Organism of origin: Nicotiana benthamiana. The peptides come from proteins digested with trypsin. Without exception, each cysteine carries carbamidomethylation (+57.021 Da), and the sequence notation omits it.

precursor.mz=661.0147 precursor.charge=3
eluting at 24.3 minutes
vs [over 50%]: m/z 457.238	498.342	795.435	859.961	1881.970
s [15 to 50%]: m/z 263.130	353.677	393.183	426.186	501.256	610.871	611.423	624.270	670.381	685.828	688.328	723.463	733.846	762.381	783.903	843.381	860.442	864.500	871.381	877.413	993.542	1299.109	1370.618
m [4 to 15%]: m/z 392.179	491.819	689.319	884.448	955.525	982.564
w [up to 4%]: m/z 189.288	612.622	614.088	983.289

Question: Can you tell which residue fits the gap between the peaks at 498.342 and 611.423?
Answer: The gap is 113.081, which matches leucine or isoleucine (L/I), residue mass 113.084.

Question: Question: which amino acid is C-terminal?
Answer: R (arginine).

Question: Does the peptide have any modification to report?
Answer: No, there is none to report.

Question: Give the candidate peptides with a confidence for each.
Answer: VYEYSTQKENQLIPIR (0.99)

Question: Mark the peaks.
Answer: 498.342 y4+ | 611.423 y5+ | 982.564 y8+ | 670.381 y11++ | 795.435 y13++ | 859.961 y14++ | 1881.970 y15+ | 392.179 b3+ | 871.381 b7+ | 1370.618 b11+ | 624.270 b5-H2O+ | 733.846 b12-NH3++ | 843.381 a7+

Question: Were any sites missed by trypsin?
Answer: The chain stayed uncut after K8, which makes 1.